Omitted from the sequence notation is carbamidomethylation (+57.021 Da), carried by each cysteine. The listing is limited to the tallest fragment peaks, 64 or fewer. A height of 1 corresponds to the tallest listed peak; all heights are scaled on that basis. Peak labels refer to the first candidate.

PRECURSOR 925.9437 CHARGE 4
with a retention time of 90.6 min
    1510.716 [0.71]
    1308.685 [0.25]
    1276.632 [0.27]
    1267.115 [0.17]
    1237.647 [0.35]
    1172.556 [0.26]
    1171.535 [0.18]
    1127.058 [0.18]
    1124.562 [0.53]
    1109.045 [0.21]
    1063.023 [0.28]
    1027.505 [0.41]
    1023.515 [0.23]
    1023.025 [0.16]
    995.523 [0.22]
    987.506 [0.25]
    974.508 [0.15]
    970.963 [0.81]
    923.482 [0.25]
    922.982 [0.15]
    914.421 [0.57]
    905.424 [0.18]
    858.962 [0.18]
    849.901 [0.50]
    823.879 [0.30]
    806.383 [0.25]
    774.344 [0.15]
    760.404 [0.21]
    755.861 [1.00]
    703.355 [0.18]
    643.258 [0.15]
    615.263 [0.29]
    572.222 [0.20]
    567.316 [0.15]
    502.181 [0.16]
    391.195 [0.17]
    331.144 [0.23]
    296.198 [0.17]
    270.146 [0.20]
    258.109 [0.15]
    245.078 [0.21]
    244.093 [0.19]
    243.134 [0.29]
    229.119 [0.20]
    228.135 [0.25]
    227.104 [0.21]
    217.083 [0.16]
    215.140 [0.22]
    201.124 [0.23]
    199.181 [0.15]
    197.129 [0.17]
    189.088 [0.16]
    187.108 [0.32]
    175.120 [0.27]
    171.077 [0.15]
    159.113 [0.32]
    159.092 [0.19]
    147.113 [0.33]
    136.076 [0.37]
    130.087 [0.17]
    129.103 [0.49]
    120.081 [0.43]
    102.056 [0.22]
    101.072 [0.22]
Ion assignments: 147.113 is y1 | 567.316 is y5 | 1171.535 is y10 | 1510.716 is y13 | 755.861 is y13²⁺ | 806.383 is y14²⁺ | 849.901 is y15²⁺ | 914.421 is y16²⁺ | 970.963 is y17²⁺ | 1027.505 is y18²⁺ | 1063.023 is y19²⁺ | 1127.058 is y20²⁺ | 187.108 is b2 | 823.879 is b16²⁺ | 129.103 is y1-H2O | 130.087 is y1-NH3 | 905.424 is y16-H2O²⁺ | 270.146 is b3-H2O | 159.113 is a2 | 171.077 is internal ST-H2O | 189.088 is internal ST | 201.124 is internal LS | 215.140 is internal IE-CO | 217.083 is internal SE | 227.104 is internal PE | 228.135 is internal VQ | 229.119 is internal EV | 243.134 is internal IE | 244.093 is internal EN | 502.181 is internal ENEE | 101.072 is imm. Q | 102.056 is imm. E | 136.076 is imm. Y
Match: VSTGSAENEEKSEVQAIIESTPELDMDKDLSGYK with an M+1 precursor (90%)
Modifications: none; Formula: C155H251N39O63S; Monoisotopic mass: 3698.7357 Da; Source protein: C-Jun-amino-terminal kinase-interacting protein 4 (SPAG9, O60271); Protein positions: 328-361; Organism: Homo sapiens; Neutral mass: 3699.746 Da (M+1 peak)

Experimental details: The biological source of the sample is Homo sapiens. The sample: material: bladder tissue; method: LC-MS/MS, Q Exactive HF. MS2 fragmentation method: HCD.